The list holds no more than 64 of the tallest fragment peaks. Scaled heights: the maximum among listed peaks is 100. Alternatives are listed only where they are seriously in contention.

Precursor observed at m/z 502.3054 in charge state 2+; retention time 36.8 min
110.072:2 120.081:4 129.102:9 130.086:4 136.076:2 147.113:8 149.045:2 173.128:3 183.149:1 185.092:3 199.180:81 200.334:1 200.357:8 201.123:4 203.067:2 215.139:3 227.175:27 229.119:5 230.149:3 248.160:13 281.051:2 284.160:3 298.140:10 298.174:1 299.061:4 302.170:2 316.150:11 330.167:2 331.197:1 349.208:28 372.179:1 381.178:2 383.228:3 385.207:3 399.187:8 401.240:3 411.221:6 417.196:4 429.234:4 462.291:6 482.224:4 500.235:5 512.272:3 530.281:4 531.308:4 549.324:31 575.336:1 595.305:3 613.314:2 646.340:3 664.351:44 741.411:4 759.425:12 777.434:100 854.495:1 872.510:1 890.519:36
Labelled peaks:
y1-H2O 129.102
y1-NH3 130.086
y1 147.113
SL-CO internal 173.128
a2 199.180
SL internal 201.123
DS internal 203.067
LT internal 215.139
b2 227.175
LD internal 229.119
y2-H2O 230.149
y2 248.160
SLT-H2O internal 284.160
LDS-H2O internal 298.140
SLT internal 302.170
LDS internal 316.150
y3-H2O 331.197
y3 349.208
DSLT internal 417.196
LLDS internal 429.234
y4 462.291
y5-H2O 531.308
y5 549.324
y6-H2O 646.340
y6 664.351
y7-H2O 759.425
y7 777.434
y8-H2O 872.510
y8 890.519
Likeliest peptide: ILLDSLTTK
Confidence in the match: 99%
Formula: C45H82N10O15
Precursor error: +0.1 ppm
Intensity explained: 84%
Bonds covered: 8 of 8
Taxon: Apis mellifera
Order not fixed by the main ion series: none

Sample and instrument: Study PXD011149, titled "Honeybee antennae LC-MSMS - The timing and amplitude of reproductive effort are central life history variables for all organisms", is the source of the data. The sample was prepared from Apis mellifera. Cleaved with trypsin. The experiment used Q Exactive as its mass spectrometer.